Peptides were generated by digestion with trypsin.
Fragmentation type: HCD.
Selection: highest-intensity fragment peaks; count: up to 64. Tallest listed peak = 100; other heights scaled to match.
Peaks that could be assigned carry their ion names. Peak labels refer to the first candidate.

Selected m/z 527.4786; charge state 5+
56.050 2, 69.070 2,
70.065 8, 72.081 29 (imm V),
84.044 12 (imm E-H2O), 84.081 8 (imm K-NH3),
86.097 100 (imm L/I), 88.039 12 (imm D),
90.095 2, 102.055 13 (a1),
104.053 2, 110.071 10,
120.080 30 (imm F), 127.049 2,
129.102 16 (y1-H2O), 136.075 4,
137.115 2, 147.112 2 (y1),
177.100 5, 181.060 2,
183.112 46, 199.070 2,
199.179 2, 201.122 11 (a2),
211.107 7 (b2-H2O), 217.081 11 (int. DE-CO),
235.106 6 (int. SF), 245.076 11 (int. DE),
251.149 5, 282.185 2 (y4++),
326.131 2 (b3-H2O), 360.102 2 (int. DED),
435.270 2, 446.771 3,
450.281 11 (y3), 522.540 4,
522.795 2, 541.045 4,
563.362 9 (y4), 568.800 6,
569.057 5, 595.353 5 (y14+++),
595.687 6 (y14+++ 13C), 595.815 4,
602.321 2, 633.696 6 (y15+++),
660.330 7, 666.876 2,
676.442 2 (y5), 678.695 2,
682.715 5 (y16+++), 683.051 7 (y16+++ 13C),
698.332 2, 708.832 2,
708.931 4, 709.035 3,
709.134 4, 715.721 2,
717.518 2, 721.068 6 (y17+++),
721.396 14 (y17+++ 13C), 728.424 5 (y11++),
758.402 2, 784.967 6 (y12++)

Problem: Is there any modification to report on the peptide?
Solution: The answer is no.

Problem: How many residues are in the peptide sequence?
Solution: Its length is 21 residues.

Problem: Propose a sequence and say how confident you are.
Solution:
1. EVDEDFDSKLSFREFLLIFRK (prob. 99%)